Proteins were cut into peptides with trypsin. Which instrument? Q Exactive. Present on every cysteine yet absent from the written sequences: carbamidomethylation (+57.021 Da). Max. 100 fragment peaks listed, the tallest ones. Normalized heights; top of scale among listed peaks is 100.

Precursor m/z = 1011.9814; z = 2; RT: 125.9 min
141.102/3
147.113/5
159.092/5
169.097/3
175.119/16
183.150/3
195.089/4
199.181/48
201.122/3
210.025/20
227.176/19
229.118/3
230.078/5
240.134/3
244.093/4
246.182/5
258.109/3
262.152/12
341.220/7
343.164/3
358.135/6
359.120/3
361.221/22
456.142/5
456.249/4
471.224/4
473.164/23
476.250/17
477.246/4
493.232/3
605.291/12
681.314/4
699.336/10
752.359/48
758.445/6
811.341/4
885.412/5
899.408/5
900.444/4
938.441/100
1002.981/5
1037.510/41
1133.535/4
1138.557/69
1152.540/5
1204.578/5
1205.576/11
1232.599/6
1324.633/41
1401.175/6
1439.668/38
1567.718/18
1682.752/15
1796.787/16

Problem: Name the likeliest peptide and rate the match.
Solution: LINDQDWTVWFEDVSR (confidence 99%)

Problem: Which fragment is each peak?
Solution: 938.441 [y7], 1138.557 [y9], 199.181 [a2], 752.359 [y6], 1324.633 [y10], 1037.510 [y8], 1439.668 [y11], 473.164 [int. NDQD], 361.221 [y3], 227.176 [b2], 1567.718 [y12], 476.250 [y4], 175.119 [y1], 1796.787 [y14], 1682.752 [y13], 262.152 [y2], 605.291 [y5], 699.336 [b6], 341.220 [b3], 358.135 [int. NDQ], 1002.981 [p-H2O^2+], 159.092 [immonium W], 230.078 [int. ND], 885.412 [b7], 244.093 [int. DQ], 471.224 [int. INDQ], 456.249 [b4], 343.164 [int. IND], 359.120 [int. DQD], 201.122 [int. TV]

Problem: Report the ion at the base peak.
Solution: At m/z 938.441 the ion is y7, which denotes the last 7 residues (WFEDVSR), charge 1+.

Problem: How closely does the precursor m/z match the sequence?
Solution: That is an error of 0.0 ppm, since the calculated m/z is 1011.9814.

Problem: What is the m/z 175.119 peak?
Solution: The peak at m/z 175.119 comes from y1, that is, the last residue (R), charge 1+.